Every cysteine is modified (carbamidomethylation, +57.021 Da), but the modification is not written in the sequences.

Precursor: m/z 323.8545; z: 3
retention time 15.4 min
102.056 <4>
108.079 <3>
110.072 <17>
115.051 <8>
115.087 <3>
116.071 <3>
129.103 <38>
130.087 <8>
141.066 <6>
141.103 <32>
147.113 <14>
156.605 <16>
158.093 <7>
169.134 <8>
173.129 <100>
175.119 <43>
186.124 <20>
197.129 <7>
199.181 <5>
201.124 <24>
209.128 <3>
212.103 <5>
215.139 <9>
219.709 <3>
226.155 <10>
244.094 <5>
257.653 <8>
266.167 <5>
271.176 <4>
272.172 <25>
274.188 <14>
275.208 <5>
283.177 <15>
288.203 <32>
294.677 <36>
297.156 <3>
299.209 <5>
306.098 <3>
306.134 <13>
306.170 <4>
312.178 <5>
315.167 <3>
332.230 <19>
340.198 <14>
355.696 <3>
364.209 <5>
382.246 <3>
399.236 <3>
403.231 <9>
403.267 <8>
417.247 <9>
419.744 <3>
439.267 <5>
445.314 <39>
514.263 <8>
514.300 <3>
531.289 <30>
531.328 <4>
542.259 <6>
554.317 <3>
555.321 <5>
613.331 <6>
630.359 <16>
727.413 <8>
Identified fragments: 175.12 is y(1) | 288.20 is y(2) | 417.25 is y(3) | 209.13 is y(3)++ | 531.29 is y(4) | 630.36 is y(5) | 727.41 is y(6) | 364.21 is y(6)++ | 340.20 is b(2) | 439.27 is b(3) | 158.09 is y(1)-NH3 | 271.18 is y(2)-NH3 | 399.24 is y(3)-H2O | 514.26 is y(4)-NH3 | 613.33 is y(5)-NH3 | 355.70 is y(6)-NH3++ | 102.06 is immonium E
Peptide candidates: {"K(+114.04)PVNELR": "confident, 99%"}
Elemental formula: C41H72N14O13
Monoisotopic mass: 968.5403 Da
Bond coverage: 6 of 6
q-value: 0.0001
Protein: Transforming growth factor-beta receptor-associated protein 1 (TGFBRAP1, Q8WUH2)
Protein's organism: Homo sapiens
Neutral mass: 968.542 Da
Residues whose order the peaks leave open: none

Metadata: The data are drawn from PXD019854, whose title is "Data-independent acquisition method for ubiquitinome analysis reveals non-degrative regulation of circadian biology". organism=Homo sapiens. Recorded for this sample: strain: U2OS; material: cells; treatment: MG132 (proteasome inhibitor); dose: 10 µM; time: 4 h; medium: DMEM with 10% fetal bovine serum; extract: diGly (K-ε-GG) antibody enrichment; fraction: pool P1. Protease for the digest: trypsin. Instrument: Q Exactive, HCD.